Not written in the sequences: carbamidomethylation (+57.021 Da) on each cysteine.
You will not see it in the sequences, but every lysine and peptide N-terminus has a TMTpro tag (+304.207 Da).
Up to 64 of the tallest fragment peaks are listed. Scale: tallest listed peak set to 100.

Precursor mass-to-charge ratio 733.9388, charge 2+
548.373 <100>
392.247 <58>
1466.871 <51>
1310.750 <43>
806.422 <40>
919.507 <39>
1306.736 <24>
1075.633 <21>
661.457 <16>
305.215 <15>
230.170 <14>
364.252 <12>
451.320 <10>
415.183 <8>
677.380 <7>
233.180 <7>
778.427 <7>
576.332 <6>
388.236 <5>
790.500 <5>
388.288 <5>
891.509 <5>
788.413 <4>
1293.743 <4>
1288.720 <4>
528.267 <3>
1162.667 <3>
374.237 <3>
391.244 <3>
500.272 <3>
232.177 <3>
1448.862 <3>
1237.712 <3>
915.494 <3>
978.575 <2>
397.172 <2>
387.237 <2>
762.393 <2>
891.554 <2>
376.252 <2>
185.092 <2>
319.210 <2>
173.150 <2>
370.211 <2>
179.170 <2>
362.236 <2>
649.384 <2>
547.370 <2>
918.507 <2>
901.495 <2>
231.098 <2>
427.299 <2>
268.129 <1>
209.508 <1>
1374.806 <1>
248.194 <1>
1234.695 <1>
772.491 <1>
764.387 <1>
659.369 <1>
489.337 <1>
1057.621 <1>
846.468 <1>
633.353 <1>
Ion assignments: y1 (451.320), y2 (548.373), y3 (661.457), y4 (790.500), y5 (891.554), y6 (978.575), y7 (1075.633), b1 (392.247), b3 (576.332), b4 (677.380), b5 (806.422), b6 (919.507), y4-H2O (772.491), y4-NH3++ (387.237), y7-H2O (1057.621), b4-H2O (659.369), b5-H2O (788.413), b6-H2O (901.495), a1 (364.252), a4 (649.384), a5 (778.427), a6 (891.509), prec (1466.871), int. PS (185.092), int. TE (231.098), int. PSTE (415.183), int. PSTEL (528.267), cleaved tag (305.215)
Candidate: SPSTELPK
ID confidence: near certain
Other candidates: none found
Modified residues: only the fixed ones
Calculated monoisotopic mass: 1465.8637 Da
Precursor mass error: -0.5 ppm
Explained intensity: 72%
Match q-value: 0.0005
From protein: A-kinase anchor protein 12 isoform X1 (AKAP12, A0A9F3QTQ0)
Position in protein: 2154-2161
Species: Python bivittatus
Precursor neutral mass: 1465.863 Da
Residues the ladder does not order: none

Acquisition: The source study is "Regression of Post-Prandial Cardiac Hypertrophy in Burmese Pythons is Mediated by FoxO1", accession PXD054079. The sample was prepared from Python bivittatus. Sample conditions: material: heart ventricle tissue; mixed: pooled feeding timepoints (TMT multiplex). enzyme=trypsin. For these measurements the instrument was Q Exactive HF-X. Multiply charged fragments may be listed at their singly charged m/z, since the data were charge-deconvoluted.